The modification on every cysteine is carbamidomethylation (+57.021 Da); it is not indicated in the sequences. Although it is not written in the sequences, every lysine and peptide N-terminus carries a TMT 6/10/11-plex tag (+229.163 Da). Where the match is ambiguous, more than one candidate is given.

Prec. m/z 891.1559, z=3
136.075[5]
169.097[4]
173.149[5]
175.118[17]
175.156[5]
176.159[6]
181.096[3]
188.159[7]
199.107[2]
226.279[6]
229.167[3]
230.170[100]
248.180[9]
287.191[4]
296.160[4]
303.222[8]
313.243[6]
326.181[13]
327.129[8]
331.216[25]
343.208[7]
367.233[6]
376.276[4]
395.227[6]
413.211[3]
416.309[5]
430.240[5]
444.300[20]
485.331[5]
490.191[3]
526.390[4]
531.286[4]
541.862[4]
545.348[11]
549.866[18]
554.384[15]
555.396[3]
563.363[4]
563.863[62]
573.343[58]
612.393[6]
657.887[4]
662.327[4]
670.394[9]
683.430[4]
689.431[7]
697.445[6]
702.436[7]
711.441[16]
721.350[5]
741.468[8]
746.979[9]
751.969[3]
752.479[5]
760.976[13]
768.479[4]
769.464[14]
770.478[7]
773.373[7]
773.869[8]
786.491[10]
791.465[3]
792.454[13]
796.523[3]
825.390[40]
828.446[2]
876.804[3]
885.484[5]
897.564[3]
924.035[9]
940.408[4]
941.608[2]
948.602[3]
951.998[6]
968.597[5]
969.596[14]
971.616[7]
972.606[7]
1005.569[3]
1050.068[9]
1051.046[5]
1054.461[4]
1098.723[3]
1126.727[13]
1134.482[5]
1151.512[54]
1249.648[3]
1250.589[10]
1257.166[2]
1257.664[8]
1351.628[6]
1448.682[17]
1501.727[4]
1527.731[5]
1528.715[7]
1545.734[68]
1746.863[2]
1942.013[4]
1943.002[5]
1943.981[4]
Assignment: TLEPVKPPTVPNDYMTSPAR
Confidence: confident
Cleavages seen: 18 of 19 | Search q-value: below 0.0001 | From protein: Abl interactor 1 (ABI1, Q8IZP0) | Protein positions: 200-219 | Organism: Homo sapiens | Measured neutral mass: 2670.446 Da | Order taken from the database: P18-A19
Peak labels:
m/z 136.075: imm. Y
m/z 169.097: int PA
m/z 175.118: y1
m/z 181.096: int PT-H2O
m/z 199.107: int PT
m/z 230.170: intact tag
m/z 296.160: int PPT
m/z 303.222: a1
m/z 326.181: y3-NH3
m/z 327.129: int PND
m/z 331.216: b1
m/z 343.208: y3
m/z 395.227: int PPTV
m/z 413.211: y4-NH3
m/z 416.309: a2
m/z 430.240: y4
m/z 444.300: b2
m/z 490.191: int PNDY
m/z 531.286: y5
m/z 545.348: a3
m/z 554.384: int PVK
m/z 563.863: b6^2
m/z 573.343: b3
m/z 612.393: b7^2
m/z 662.327: y6
m/z 670.394: b4
m/z 683.430: int EPVK
m/z 702.436: b9-H2O^2
m/z 711.441: b9^2
m/z 741.468: a5
m/z 751.969: b10-H2O^2
m/z 760.976: b10^2
m/z 769.464: b5
m/z 773.373: y14^2
m/z 773.869: y14^2 M+1
m/z 825.390: y7
m/z 885.484: parent-NH3^3
m/z 924.035: b13^2
m/z 940.408: y8
m/z 951.998: y15^2
m/z 1005.569: b14^2
m/z 1050.068: y17^2
m/z 1054.461: y9
m/z 1098.723: a6
m/z 1126.727: b6
m/z 1134.482: y10-NH3
m/z 1151.512: y10
m/z 1250.589: y11
m/z 1351.628: y12
m/z 1448.682: y13
m/z 1527.731: y14-H2O
m/z 1528.715: y14-NH3
m/z 1545.734: y14

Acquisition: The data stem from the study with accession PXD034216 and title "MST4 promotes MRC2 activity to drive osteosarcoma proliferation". Material from Homo sapiens was analysed. Recorded for this sample: strain: SaOS-2; material: osteosarcoma cells; tmt mix: MST4 overexpression and empty vector control, three replicates each. The protein sample was treated with trypsin for digestion. Data were collected with HCD fragmentation on Orbitrap Fusion.